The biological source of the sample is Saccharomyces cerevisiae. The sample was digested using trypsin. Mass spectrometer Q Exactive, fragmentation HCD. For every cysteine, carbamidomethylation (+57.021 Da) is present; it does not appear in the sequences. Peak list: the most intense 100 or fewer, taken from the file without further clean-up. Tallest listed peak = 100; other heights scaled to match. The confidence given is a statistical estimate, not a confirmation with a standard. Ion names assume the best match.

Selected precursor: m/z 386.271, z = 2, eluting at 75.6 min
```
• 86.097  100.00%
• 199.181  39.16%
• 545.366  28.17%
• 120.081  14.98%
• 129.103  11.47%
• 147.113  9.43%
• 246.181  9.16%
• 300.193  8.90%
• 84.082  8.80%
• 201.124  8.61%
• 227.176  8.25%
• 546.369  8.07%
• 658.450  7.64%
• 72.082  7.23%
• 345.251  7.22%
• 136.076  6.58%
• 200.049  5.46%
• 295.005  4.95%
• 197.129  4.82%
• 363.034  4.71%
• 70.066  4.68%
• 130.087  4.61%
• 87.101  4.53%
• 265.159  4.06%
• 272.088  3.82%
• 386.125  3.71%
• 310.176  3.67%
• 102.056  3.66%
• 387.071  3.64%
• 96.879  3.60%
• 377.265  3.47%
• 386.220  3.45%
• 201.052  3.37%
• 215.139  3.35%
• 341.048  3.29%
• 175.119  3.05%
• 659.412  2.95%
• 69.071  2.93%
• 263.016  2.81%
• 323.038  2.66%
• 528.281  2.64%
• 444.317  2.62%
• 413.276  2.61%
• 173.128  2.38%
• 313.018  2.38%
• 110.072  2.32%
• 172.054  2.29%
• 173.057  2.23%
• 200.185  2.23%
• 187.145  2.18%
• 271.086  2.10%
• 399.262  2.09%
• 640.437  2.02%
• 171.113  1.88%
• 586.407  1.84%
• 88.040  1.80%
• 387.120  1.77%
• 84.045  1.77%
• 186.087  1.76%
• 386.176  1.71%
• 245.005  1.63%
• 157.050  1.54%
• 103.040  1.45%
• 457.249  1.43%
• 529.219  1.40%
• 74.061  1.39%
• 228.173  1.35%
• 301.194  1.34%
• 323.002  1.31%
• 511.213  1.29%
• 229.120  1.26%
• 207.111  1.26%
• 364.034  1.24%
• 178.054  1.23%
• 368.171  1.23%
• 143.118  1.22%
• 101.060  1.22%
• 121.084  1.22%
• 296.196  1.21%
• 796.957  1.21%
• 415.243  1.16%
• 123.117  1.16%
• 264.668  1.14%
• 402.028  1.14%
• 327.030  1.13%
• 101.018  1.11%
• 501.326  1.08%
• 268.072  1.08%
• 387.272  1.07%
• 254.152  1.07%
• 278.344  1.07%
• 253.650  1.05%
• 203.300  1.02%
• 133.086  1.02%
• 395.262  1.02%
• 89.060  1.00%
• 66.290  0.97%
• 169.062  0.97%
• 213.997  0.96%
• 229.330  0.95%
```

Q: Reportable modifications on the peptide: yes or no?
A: No.

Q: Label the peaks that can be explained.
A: y1 +K (147.113) | y2 +V (246.181) | y3 +V (345.251) | y4 +V (444.317) | y5 +T (545.366) | y6 +L (658.450) | b2 +LL (227.176) | y1-18 (129.103) | y1-17 (130.087) | y2-18 (228.173) | y6-18 (640.437) | a2 (199.181) | precursor-18(2+) (377.265) | int. TV-28 (173.128) | int. LT-28 (187.145) | int. LT-18 (197.129) | int. TV (201.124) | int. LT (215.139) | int. TVV (300.193) | int. TVVV (399.262) | int. LTVV (413.276) | imm V (72.082) | imm T (74.061) | imm K-17 (84.082) | imm L/I (86.097) | imm L/I+i (87.101) | a2+i (200.185) | int. TVV+i (301.194) | y5+i (546.369)

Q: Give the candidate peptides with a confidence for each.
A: LLTVVVK [high, 99%]

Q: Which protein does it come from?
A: Sister chromatid cohesion protein PDS5 (PDS5, Q04264), residues 255 to 261.

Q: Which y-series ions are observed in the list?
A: y1, y2, y3, y4, y5 and y6.